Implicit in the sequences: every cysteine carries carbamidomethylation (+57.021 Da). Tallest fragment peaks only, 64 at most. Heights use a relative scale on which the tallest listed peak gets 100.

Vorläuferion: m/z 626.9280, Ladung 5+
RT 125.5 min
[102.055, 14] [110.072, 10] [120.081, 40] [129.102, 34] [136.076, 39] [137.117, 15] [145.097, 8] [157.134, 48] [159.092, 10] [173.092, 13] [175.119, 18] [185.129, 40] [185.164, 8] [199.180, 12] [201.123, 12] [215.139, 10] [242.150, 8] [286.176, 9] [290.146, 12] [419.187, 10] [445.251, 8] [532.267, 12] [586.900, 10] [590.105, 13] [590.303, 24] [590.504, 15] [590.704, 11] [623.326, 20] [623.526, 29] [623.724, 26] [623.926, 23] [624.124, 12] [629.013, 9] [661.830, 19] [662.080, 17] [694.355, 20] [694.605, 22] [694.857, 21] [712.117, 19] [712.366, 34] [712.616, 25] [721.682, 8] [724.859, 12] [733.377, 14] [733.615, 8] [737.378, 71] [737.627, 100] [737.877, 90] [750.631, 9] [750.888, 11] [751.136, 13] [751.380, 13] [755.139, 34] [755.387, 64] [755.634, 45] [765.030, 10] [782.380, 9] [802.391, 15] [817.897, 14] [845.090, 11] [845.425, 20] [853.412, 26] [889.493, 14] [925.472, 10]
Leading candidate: LATALQKLEEAEKAADESERGMKVIEN[+0.9840]R
P(correct): 99%
Modified residues: deamidation on N27 | Theoretical neutral mass: 3129.5976 Da | Share of listed intensity explained: 33% | Cleavages seen: 14 of 27 | Neutral mass: 3129.604 Da
Marked peaks:
  102.055 immonium E
  157.134 a2+
  175.119 y1+
  185.129 b2+
  286.176 b3+
  290.146 y2+
  419.187 y3+
  532.267 y4+
  590.105 y26^5
  590.303 y26^5 M+1
  590.504 y26^5 M+2
  590.704 y26^5 M+3
  623.326 parent-H2O^5
  623.526 parent-NH3^5
  623.724 parent-NH3^5 M+1
  623.926 parent-NH3^5 M+2
  624.124 parent-NH3^5 M+3
  721.682 y19+++
  724.859 y12++
  782.380 y13++
  802.391 y21+++
  817.897 y14++
  845.090 y22+++
  845.425 y22+++ M+1
  853.412 y15++
  925.472 y24+++

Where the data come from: The biological material was derived from Homo sapiens. Proteins were subjected to digestion with trypsin. The experiment used HCD for fragmentation.